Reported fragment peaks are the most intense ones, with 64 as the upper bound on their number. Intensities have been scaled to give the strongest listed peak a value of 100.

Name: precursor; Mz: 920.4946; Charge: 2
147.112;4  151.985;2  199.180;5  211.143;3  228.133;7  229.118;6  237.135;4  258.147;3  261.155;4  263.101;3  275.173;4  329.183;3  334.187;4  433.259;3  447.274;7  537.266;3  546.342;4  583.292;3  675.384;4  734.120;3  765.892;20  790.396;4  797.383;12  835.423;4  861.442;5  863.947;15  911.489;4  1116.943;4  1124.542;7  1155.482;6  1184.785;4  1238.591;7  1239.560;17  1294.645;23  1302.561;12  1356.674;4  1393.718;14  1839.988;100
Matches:
  LPVHVEDALTYLDQVK | high, 99%
Mods: none; Error: -1.7 ppm; Intensity explained: 33%; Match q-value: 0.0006; Protein: Paired amphipathic helix protein Sin3b (SIN3B, O75182); Residues: 37-52; Residues whose order the peaks leave open: L9-V15
Peak annotations:
147.11 y1
211.14 b2
334.19 int PVH
447.27 b4
546.34 b5
675.38 b6
765.89 y13 2+
790.40 b7
861.44 b8
863.95 y15 2+
911.49 parent-H2O 2+
1294.65 y11
1393.72 y12

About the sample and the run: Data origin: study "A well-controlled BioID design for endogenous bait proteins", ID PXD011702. Organism: Homo sapiens. Conditions of this sample: strain: HCT116; material: cells; treatment: doxorubicin and biotin; dose: doxorubicin 1 µM; biotin 50 µM; time: 24 h; medium: McCoy's 5A with dialyzed FBS; extract: streptavidin enrichment of biotinylated proteins. Proteins were digested with trypsin. Instrument: Q Exactive. Peaks come from MaxQuant's processed lists, in which most multiply charged fragments are given as 1+.